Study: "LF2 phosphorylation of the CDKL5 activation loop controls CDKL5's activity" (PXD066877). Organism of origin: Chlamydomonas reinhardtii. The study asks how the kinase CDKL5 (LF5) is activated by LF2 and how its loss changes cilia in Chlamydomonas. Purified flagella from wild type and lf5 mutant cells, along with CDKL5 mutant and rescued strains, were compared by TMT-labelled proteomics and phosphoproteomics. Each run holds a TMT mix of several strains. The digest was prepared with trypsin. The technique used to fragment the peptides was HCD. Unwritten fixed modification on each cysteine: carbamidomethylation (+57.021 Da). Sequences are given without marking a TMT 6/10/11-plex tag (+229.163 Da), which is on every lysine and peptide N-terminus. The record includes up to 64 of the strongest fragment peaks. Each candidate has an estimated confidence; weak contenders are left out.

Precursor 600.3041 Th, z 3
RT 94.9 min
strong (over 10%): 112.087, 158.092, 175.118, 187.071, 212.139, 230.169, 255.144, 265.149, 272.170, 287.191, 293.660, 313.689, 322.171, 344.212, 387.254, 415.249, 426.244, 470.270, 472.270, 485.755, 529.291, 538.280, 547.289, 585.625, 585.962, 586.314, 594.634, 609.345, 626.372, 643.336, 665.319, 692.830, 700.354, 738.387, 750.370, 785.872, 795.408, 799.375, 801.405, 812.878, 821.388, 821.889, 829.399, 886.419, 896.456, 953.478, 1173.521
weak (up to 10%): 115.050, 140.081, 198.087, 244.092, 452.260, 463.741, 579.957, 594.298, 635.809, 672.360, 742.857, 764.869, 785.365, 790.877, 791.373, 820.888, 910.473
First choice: GGAGGGGGEGTGERPTPR
Chance of being right: 99%
PTMs: only the fixed ones
Elemental formula: C69[13C]4H120N25[15N]O27
Matched intensity: 65%
Backbone bonds with an ion: 14 of 17
Protein's organism: Chlamydomonas reinhardtii
Order not shown by the fragments: T11-E13, P15-T16
Marked peaks: imm(R-NH3) 112.09, int(GG) 115.05, y1-NH3 158.09, y1 175.12, int(GE) 187.07, whole tag 230.17, int(GGE) 244.09, y2-NH3 255.14, y2 272.17, b1 287.19, y5 2+ 313.69, b2 344.21, a3 387.25, b3 415.25, y4-H2O 452.26, y4 470.27, b4 472.27, y9 2+ 485.76, b5 529.29, b6 586.31, prec-H2O 3+ 594.30, y5-NH3 609.35, y5 626.37, y13 2+ 635.81, b7 643.34, b14 2+ 665.32, a8 672.36, y15 2+ 692.83, b8 700.35, y6-NH3 738.39, y7-NH3 795.41, a9 801.41, b9 829.40, b10 886.42, y8-NH3 896.46, y9-NH3 953.48, b13 1173.52